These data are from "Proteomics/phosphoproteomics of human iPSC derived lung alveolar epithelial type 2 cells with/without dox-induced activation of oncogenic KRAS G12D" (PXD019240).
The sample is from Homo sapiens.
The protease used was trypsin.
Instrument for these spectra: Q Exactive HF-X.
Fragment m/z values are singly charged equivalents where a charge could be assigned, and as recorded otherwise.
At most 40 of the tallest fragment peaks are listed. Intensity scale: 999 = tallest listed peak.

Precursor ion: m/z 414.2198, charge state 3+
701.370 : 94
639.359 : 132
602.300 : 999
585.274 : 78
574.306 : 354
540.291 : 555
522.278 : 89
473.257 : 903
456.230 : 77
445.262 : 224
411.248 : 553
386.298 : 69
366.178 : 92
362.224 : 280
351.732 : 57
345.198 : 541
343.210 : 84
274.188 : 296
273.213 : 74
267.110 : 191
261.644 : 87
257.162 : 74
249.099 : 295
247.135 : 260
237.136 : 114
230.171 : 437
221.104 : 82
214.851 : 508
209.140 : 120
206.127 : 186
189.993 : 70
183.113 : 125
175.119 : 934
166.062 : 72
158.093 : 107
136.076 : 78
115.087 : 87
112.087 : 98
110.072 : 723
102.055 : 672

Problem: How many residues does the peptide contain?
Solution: Residue count: 8.

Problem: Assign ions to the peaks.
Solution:
imm E 102.055
imm H 110.072
imm R-NH3 112.087
y1-NH3 158.093
y1 175.119
y3 2+ 206.127
internal HV-CO 209.140
whole tag 230.171
internal HV 237.136
internal EH-H2O 249.099
y2-NH3 257.162
y4-H2O 2+ 261.644
internal EH 267.110
y2 274.188
b1 345.198
internal VEH 366.178
y3 411.248
a2 445.262
b2-NH3 456.230
b2 473.257
y4-H2O 522.278
y4 540.291
a3 574.306
b3-NH3 585.274
b3 602.300
y5 639.359
b4 701.370

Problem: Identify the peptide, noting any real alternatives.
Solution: (tmt)-DQEVEHVR
Assignment confidence: high

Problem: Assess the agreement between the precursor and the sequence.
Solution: -2.8 ppm, based on a calculated m/z of 414.2210.

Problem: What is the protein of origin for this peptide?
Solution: Cingulin (CGN, Q9P2M7), residues 512 to 519.

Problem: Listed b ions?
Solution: b1, b2, b3 and b4.